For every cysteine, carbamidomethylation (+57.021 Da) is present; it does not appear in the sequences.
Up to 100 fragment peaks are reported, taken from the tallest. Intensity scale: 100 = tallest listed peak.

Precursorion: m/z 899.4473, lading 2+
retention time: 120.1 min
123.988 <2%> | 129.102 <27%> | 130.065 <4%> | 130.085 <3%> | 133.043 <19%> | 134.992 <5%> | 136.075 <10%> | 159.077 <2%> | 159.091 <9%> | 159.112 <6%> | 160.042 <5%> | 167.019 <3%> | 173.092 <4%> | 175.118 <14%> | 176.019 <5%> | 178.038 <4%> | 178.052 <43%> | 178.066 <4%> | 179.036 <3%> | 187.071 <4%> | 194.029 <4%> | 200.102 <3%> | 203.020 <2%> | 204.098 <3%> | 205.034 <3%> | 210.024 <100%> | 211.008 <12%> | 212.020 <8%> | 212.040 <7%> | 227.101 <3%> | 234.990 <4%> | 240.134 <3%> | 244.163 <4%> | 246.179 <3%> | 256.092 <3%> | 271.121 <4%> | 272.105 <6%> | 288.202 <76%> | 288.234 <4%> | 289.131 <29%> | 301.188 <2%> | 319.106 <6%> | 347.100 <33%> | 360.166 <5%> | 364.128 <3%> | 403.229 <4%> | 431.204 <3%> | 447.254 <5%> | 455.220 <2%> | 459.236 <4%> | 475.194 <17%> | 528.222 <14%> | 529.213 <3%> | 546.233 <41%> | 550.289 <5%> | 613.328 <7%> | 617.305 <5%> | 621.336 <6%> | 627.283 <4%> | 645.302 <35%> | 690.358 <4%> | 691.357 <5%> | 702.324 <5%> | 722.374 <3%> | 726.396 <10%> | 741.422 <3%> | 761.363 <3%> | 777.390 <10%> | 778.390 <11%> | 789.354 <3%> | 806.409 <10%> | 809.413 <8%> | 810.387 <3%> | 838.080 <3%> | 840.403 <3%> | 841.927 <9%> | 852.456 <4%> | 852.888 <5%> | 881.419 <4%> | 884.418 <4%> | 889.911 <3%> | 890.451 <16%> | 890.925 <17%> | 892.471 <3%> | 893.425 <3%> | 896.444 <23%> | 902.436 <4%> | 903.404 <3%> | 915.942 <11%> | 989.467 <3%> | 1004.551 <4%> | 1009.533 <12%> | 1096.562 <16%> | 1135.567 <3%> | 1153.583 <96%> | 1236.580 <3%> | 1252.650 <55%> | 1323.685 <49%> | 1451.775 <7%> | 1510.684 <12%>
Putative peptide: N(+0.98)ACKAVGSISSTAFDIR (confident)
Mods: deamidation on N1; Elemental formula: C75H124N22O27S; Calculated mass: 1796.8727 Da; Matched intensity: 60%; Bonds covered: 15 of 16; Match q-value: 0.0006; Neutral mass: 1796.880 Da; Residues the ladder does not order: A13-F14
Annotated peaks:
ion	m/z
imm C(cam)	133.04
a2	159.08
internal-TA	173.09
y1	175.12
b2	187.07
y2	288.20
internal-CK	289.13
a3	319.11
b3	347.10
internal-ACK	360.17
y3	403.23
internal-ACKA	431.20
internal-CKAV	459.24
b4	475.19
b5-H2O	528.22
b5	546.23
a6	617.31
y5	621.34
b6	645.30
b7	702.32
y6	722.37
y14++	726.40
a8	761.36
b8	789.35
y15++	806.41
y7	809.41
y16++	841.93
b9-H2O	884.42
prec-NH3++	890.93
y8	896.44
b9	902.44
b10	989.47
y9	1009.53
y10	1096.56
y11-H2O	1135.57
y11	1153.58
y12	1252.65
y13	1323.69
y14	1451.78
b15	1510.68

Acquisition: Species listed for the study: Homo sapiens and Mus musculus. Proteolysis was carried out with trypsin. Spectra were acquired on Q Exactive.